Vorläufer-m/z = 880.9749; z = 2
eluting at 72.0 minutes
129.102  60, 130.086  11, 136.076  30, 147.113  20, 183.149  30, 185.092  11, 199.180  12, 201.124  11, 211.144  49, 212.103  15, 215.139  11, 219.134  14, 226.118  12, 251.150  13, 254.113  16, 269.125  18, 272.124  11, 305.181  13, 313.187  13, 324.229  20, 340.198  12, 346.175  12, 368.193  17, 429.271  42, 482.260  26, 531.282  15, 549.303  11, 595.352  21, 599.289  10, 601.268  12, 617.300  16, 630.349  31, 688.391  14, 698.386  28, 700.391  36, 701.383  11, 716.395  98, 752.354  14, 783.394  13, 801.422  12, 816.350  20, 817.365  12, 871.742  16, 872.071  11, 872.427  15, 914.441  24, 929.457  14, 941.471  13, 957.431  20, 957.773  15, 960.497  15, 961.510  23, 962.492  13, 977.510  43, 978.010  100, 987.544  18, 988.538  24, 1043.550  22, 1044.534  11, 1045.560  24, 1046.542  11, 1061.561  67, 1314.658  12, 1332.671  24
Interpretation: KGVSASSVPFTPSSPLLS
Confidence: high
Elemental formula: C79H129N19O26 | Calculated monoisotopic mass: 1759.9356 Da | Precursor mass error: -0.2 ppm | Explained intensity: 37% | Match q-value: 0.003 | Source protein: ARF GTPase-activating protein GIT1 (Git1, Q68FF6) | Protein's organism: Mus musculus | Measured neutral mass: 1759.935 Da | Peptide ends: one end was not made by the enzyme
Fragment assignments:
129.102  60 (?), 130.086  11 (?), 136.076  30 (?), 147.113  20 (?), 183.149  30 (?), 185.092  11 (?), 199.180  12 (?), 201.124  11 (y(2)-H2O), 211.144  49 (?), 212.103  15 (?), 215.139  11 (?), 219.134  14 (y(2)), 226.118  12 (?), 251.150  13 (?), 254.113  16 (internal-PSS-H2O), 269.125  18 (?), 272.124  11 (internal-PSS), 305.181  13 (?), 313.187  13 (?), 324.229  20 (internal-PLL), 340.198  12 (?), 346.175  12 (internal-PFT), 368.193  17 (?), 429.271  42 (y(4)), 482.260  26 (internal-PSSPL), 531.282  15 (b(11)^2), 549.303  11 (?), 595.352  21 (?), 599.289  10 (?), 601.268  12 (?), 617.300  16 (?), 630.349  31 (?), 688.391  14 (?), 698.386  28 (b(8)-H2O), 700.391  36 (y(7)), 701.383  11 (?), 716.395  98 (b(8)), 752.354  14 (?), 783.394  13 (?), 801.422  12 (y(8)), 816.350  20 (?), 817.365  12 (?), 871.742  16 (?), 872.071  11 (?), 872.427  15 (?), 914.441  24 (?), 929.457  14 (?), 941.471  13 (?), 957.431  20 (?), 957.773  15 (?), 960.497  15 (b(10)), 961.510  23 (?), 962.492  13 (?), 977.510  43 (?), 978.010  100 (?), 987.544  18 (?), 988.538  24 (?), 1043.550  22 (b(11)-H2O), 1044.534  11 (b(11)-NH3), 1045.560  24 (y(10)), 1046.542  11 (?), 1061.561  67 (b(11)), 1314.658  12 (b(14)-H2O), 1332.671  24 (b(14))

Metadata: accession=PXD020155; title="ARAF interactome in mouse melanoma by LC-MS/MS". The sample is from Mus musculus. Sample conditions: strain: NRAS-mutated mouse melanoma cells; material: cultured melanoma cells; medium: HAM F-12 with 10% fetal bovine serum; extract: anti-ARAF immunoprecipitation, on-bead tryptic digest. The peptides result from digestion with trypsin. The fragmentation method was HCD, and the measurements were made on Q Exactive HF-X.